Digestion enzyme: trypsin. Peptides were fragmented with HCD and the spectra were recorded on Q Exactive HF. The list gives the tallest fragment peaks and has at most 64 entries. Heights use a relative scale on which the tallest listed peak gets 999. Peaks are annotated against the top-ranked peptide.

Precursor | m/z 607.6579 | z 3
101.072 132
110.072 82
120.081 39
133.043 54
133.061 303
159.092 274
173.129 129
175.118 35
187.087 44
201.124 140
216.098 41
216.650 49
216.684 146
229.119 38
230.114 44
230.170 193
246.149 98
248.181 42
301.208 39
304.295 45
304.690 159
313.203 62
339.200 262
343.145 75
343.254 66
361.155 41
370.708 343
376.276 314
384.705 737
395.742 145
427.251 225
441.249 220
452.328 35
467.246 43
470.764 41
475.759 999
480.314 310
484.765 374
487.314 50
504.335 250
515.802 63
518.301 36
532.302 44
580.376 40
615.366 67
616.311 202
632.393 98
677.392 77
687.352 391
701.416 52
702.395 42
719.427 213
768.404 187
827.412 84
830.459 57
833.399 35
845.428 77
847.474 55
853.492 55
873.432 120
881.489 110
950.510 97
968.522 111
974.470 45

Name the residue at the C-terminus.
Lysine (K).

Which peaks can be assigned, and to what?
{"y1+ +K[TMT6plex]": 376.276, "y2+ +Q": 504.335, "y3+ +Q": 632.393, "y4+ +S": 719.427, "b1+ +[TMT6plex]-A": 301.208, "b4+ +AED": 616.311, "b5+ +A": 687.352, "b6+ +W": 873.432, "b7+ +T": 974.470, "y2-NH3+": 487.314, "y3-NH3+": 615.366, "y4-H2O+": 701.416, "y4-NH3+": 702.395, "y5-NH3+": 830.459, "immonium Q": 101.072, "immonium W": 159.092, "intact tag": 230.170}

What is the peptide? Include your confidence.
[TMT6plex]-AAEDAWTQSQQK[TMT6plex]
Posterior probability: 99%

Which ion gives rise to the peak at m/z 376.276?
It is y1+ at m/z 376.276: the last residue (K), charge 1+.

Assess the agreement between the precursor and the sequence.
The error is +2.7 ppm, given a calculated m/z of 607.6563.

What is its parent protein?
DnaJ homolog subfamily C member 1 (Dnajc1, F1LVX1), residues 503 to 514.

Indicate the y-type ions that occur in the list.
y1, y2, y3 and y4.